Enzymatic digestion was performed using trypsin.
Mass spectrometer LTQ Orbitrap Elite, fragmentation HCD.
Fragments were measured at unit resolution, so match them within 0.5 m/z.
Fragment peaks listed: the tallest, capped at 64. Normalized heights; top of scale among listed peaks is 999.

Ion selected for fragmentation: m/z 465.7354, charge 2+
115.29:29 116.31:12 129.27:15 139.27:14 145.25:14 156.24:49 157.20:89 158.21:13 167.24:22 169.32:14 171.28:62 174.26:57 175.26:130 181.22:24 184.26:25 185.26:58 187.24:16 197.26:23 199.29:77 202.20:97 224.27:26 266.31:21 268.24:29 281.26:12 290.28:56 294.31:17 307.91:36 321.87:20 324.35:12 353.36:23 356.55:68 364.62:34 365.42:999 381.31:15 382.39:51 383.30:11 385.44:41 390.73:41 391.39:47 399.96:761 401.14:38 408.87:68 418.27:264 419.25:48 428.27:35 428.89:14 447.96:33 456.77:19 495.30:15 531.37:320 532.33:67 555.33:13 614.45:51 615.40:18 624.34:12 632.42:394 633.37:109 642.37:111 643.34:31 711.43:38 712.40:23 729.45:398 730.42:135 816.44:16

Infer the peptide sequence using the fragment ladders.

The neutral mass is 929.456 Da for the 2+ precursor at m/z 465.7354.

y-ion ladder, read starting at the C-terminus, from H2O plus a proton (19.018):
y1 175.26: +156.24 = R
y2 290.28: +115.02 = D
y3 418.27: +127.99 = K/Q
y4 531.37: +113.10 = L/I
y5 632.42: +101.05 = T
y6 729.45: +97.03 = P
Whole peptide (MH+) minus the last y ion: 201.01 = a gap that may be N + S (this step gives no order)

That gives <gap 201.01>PTL(K/Q)DR; these steps do not settle the rest. Mass does not tell L from I, so L stands for either.

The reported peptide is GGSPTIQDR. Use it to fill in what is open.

The gap of 201.01 is GGS, calculated 201.075.
Calculated mass 929.457 Da; observed 929.456 Da.

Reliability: 99%
Matched peaks: 175.26 = y1, 290.28 = y2, 418.27 = y3, 531.37 = y4, 266.31 = y4++, 632.42 = y5, 729.45 = y6, 365.42 = y6++, 408.87 = y7++, 202.20 = b3, 157.20 = y1-H2O, 614.45 = y5-H2O, 711.43 = y6-H2O, 399.96 = y7-H2O++, 184.26 = b3-H2O, 382.39 = b5-H2O, 174.26 = a3, 383.30 = b5-H2O 13C, 419.25 = y3 13C, 532.33 = y4 13C, 633.37 = y5 13C, 730.42 = y6 13C